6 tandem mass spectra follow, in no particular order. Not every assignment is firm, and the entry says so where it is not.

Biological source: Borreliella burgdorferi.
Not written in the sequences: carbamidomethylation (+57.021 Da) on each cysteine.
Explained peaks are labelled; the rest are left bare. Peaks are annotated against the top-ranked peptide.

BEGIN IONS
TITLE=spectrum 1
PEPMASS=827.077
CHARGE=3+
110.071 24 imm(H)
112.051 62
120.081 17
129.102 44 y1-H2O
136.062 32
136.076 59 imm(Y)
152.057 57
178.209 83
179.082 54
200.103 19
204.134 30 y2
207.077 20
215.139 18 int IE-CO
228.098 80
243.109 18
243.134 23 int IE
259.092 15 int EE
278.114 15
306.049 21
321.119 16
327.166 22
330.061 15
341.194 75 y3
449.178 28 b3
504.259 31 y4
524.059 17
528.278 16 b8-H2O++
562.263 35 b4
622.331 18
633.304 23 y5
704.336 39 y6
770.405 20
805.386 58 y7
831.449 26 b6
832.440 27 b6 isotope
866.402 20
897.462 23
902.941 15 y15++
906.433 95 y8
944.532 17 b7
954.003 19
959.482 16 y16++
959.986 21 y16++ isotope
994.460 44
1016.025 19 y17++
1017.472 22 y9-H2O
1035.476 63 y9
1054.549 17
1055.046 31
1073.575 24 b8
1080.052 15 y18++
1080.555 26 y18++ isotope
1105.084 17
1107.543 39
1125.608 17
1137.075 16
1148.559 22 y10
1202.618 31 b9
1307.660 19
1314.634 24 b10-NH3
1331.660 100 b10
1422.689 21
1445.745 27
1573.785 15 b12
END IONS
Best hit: (ac)-YN(deam)QLIRIEEELETTAEYHGK (highly likely, 85%) / (ac)-YNQ(deam)LIRIEEELETTAEYHGK (less likely, 5%)
These differ only in where the modification sits.
Cleavages seen: 17 of 19

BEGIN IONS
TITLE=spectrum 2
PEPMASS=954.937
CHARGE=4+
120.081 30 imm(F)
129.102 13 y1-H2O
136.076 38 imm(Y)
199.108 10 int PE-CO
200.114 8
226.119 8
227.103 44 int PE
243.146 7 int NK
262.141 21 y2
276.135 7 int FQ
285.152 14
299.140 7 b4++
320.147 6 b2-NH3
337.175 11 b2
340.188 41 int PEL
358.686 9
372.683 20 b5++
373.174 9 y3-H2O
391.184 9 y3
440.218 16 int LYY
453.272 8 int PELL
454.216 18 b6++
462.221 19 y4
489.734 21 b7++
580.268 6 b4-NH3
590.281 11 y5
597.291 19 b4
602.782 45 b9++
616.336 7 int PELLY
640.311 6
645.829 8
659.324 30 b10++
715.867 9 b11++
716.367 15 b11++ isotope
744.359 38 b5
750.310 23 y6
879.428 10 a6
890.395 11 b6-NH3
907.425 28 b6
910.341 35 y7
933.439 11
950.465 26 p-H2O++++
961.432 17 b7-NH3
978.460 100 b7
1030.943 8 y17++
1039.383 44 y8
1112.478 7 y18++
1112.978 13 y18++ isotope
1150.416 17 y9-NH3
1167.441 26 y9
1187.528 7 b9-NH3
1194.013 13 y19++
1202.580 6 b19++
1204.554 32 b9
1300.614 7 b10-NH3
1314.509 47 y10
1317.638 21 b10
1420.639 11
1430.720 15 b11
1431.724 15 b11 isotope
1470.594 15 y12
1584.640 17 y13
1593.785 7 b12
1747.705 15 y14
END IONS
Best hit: (ac)-R(cit)HPYFYAPELLYYANKYNGVFQECCQAEDK (almost certain, 99%)
Cleavages seen: 23 of 29

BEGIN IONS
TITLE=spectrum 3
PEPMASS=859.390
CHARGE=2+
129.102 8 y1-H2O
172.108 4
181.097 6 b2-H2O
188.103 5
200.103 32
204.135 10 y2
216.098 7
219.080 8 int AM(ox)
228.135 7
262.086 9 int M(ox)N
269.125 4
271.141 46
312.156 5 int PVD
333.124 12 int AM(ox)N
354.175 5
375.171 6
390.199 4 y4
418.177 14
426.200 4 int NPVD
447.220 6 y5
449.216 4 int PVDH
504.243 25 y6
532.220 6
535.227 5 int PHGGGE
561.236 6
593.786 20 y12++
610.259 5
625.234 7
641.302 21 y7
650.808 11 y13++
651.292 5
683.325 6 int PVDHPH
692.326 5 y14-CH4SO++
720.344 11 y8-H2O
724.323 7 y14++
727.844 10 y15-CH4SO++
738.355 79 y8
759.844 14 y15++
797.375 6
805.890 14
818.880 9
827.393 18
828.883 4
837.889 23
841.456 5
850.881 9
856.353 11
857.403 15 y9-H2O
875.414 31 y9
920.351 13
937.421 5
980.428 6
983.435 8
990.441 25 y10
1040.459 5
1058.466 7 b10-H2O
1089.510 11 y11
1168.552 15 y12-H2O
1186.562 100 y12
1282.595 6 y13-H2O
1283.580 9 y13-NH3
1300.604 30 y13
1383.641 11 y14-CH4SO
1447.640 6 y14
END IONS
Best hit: (ac)-GVAM(ox)NPVDHPHGGGEGK via the M+1 peak (almost certain, 99%)
Cleavages seen: 13 of 16

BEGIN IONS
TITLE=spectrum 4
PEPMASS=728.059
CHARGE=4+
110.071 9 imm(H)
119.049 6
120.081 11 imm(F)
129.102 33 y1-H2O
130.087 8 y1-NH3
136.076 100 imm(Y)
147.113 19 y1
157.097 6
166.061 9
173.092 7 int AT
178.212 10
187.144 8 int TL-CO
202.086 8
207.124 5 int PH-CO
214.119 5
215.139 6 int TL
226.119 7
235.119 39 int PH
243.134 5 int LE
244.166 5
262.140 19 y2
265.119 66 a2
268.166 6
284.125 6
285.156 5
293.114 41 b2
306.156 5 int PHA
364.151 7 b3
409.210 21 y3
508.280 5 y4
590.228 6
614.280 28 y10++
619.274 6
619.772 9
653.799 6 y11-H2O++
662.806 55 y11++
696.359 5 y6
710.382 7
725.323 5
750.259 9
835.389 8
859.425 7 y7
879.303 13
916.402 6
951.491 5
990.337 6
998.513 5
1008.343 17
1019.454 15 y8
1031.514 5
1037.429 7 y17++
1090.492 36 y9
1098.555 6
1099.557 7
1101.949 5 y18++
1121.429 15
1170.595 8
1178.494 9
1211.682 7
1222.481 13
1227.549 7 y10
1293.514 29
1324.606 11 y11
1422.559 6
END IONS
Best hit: YEATLEECCAKDDPHACYSTVFDK (almost certain, 99%)
Cleavages seen: 14 of 23

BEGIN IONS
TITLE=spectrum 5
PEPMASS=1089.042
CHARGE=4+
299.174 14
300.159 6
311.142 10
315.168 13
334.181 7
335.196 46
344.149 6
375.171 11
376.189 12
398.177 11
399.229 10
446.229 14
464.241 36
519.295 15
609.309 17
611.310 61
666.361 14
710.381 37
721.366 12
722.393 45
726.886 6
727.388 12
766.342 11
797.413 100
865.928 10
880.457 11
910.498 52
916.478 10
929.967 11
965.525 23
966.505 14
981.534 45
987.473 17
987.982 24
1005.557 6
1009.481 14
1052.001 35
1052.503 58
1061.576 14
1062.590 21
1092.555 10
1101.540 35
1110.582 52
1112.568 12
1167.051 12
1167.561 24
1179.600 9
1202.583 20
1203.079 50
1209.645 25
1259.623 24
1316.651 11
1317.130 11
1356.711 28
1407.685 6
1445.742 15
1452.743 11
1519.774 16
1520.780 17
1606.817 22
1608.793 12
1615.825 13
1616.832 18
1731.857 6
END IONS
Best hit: no confident match

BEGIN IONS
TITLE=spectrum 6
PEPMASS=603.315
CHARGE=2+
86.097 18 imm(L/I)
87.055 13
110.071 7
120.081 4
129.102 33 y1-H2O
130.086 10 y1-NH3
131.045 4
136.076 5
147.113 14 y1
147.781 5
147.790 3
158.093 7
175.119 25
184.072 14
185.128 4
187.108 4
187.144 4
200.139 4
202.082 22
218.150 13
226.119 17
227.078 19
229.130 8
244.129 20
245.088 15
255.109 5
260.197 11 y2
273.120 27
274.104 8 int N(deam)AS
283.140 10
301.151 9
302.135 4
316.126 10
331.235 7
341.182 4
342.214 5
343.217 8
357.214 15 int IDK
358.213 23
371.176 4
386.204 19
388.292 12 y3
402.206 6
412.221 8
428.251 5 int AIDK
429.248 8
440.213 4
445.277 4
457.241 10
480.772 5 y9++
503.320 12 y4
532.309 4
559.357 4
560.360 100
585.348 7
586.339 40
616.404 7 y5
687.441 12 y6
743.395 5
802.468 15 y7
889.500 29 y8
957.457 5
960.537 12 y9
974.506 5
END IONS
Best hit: (ac)-SN(deam)ASDAIDKLK via the M+1 peak (about even, 55%) / (ac)-SNASDAIDKLK via the M+2 peak (less likely, 30%)
Deamidation and a 13C precursor both add about 1 Da.